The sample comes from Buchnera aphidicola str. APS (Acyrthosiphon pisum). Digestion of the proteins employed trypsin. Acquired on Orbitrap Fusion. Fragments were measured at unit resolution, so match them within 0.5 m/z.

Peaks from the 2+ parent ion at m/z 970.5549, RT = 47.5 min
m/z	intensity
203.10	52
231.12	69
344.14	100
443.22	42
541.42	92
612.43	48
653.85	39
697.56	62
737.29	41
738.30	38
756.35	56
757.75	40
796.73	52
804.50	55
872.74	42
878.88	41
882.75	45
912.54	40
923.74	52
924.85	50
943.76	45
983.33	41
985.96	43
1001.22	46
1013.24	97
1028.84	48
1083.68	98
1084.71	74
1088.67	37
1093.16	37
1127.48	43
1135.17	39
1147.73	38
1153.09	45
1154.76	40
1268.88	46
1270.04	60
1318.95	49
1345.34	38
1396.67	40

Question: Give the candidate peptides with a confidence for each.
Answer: MVLVTQNAPNFIAPAILK
How sure: confident, 99%

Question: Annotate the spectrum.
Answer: 541.42 is y5, 612.43 is y6 +A, 1083.68 is y10, 1154.76 is y11 +A, 1268.88 is y12 +N, 1396.67 is y13 +Q, 231.12 is b2 +MV, 344.14 is b3 +L, 443.22 is b4 +V, 203.10 is a2, 1084.71 is y10 iso1

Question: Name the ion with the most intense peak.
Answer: The ion b3 accounts for m/z 344.14: the first 3 residues (MVL), charge 1+.

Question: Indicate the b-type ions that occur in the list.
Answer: b2, b3 and b4.